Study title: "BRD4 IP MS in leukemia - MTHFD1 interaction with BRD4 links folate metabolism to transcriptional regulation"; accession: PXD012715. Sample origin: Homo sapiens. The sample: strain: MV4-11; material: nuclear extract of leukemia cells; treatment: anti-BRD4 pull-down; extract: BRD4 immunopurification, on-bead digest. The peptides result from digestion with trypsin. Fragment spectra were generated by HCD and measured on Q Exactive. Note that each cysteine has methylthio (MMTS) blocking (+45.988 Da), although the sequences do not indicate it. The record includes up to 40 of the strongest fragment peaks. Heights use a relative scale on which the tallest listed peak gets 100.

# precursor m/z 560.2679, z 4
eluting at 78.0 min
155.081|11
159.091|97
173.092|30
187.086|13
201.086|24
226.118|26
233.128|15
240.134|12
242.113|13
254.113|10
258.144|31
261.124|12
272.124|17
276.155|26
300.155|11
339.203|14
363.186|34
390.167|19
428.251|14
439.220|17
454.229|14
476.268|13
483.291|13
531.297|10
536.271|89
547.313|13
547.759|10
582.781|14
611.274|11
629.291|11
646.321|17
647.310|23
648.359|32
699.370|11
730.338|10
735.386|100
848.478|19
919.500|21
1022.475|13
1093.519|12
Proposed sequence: KLGEMWNNTAADDKQPYEK (fairly confident, 90%)
Modified residues: none
Formula: C97H148N26O33S
Mass error: +0.1 ppm
Matched intensity: 54%
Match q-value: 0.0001
Species: Homo sapiens
Neutral mass: 2237.042 Da
Stretches of unproven order: K1-E4, M5-T9, D13-Q15, E18-K19
Assigned peaks: 155.081 -> internal TA-H2O | 159.091 -> imm. W | 173.092 -> internal TA | 226.118 -> internal QP | 233.128 -> internal PY-CO | 258.144 -> y2-H2O | 261.124 -> internal PY | 276.155 -> y2 | 300.155 -> internal LGE | 390.167 -> internal PYE | 428.251 -> b4 | 439.220 -> y3 | 454.229 -> y7++ | 536.271 -> y4 | 582.781 -> y10++ | 646.321 -> y5-H2O | 647.310 -> y5-NH3 | 1022.475 -> y8 | 1093.519 -> y9